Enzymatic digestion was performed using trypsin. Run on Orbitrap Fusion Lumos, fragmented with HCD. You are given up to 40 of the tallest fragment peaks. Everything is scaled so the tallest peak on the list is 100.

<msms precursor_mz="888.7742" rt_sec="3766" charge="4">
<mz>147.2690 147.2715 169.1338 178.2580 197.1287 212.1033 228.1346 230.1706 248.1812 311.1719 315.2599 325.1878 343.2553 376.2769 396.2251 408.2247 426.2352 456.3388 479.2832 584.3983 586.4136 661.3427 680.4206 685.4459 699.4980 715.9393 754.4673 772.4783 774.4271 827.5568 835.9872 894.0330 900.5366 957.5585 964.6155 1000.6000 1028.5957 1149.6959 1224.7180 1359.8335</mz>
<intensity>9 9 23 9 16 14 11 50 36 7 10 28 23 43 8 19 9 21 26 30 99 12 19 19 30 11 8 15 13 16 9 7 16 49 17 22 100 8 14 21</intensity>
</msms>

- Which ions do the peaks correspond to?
  169.1338,int PV-CO
197.1287,int PV
228.1346,int VQ
230.1706,intact tag
315.2599,a1
325.1878,int PVQ
343.2553,b1
376.2769,y1
396.2251,int APVQ
426.2352,int PVQT
456.3388,b2
584.3983,b3
586.4136,y3
661.3427,int PLGQHQ
680.4206,y10 2+
685.4459,b4
699.4980,y4
715.9393,y11 2+
754.4673,b5-H2O
772.4783,b5
827.5568,y5
900.5366,b6
957.5585,b7
964.6155,y6
1000.6000,y16 2+
1028.5957,b8
1149.6959,y8
1224.7180,b10
1359.8335,y10

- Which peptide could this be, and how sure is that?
  [TMT6plex]-IIQTSQGAPVQTVTIVQQAPLGQHQLPIK[TMT6plex]
Confidence in the match: near certain, 99%
Next best: -

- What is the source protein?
  Forkhead box protein K2 (Foxk2, A0A9J7GAX0), residues 697 to 725 (not unique: other genes encoding it, 3).

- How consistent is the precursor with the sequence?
  Using the theoretical m/z of 888.7724, one obtains an error of +2.0 ppm.

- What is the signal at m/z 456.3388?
  m/z 456.3388 is identified as b2, representing the first 2 residues (II), charge 1+.